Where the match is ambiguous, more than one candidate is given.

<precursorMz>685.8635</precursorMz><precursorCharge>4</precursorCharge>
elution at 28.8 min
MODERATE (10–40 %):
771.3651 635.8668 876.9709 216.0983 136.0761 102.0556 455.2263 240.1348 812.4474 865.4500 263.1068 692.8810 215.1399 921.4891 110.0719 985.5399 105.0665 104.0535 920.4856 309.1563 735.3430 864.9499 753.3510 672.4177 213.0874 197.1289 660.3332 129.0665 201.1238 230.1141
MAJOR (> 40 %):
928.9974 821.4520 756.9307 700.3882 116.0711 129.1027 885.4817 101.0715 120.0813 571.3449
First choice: (pyro)-QKSQSTQISQELEELRAEQQRLK (prob. 0.99)
Formula: C114H194N36O42 | Calculated monoisotopic mass: 2739.4151 Da | Intensity explained: 72% | Protein: Low affinity immunoglobulin epsilon Fc receptor (FCER2, P06734) | Residues: 81-103
Peak labels: [(672.4177, "y5"), (571.3449, "y9(2+)"), (635.8668, "y10(2+)"), (700.3882, "y11(2+)"), (756.9307, "y12(2+)"), (821.4520, "y13(2+)"), (885.4817, "y14(2+)"), (928.9974, "y15(2+)"), (985.5399, "y16(2+)"), (240.1348, "b2"), (455.2263, "b4"), (771.3651, "b7"), (865.4500, "b22(3+)"), (129.1027, "y1-H2O"), (812.4474, "y13-H2O(2+)"), (876.9709, "y14-NH3(2+)"), (920.4856, "y15-NH3(2+)"), (309.1563, "b3-H2O"), (753.3510, "b7-H2O"), (201.1238, "IS internal"), (216.0983, "SQ internal"), (230.1141, "TQ internal"), (101.0715, "imm Q"), (102.0556, "imm E")]

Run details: Sampled organism(s): Homo sapiens. The data were collected using HCD fragmentation.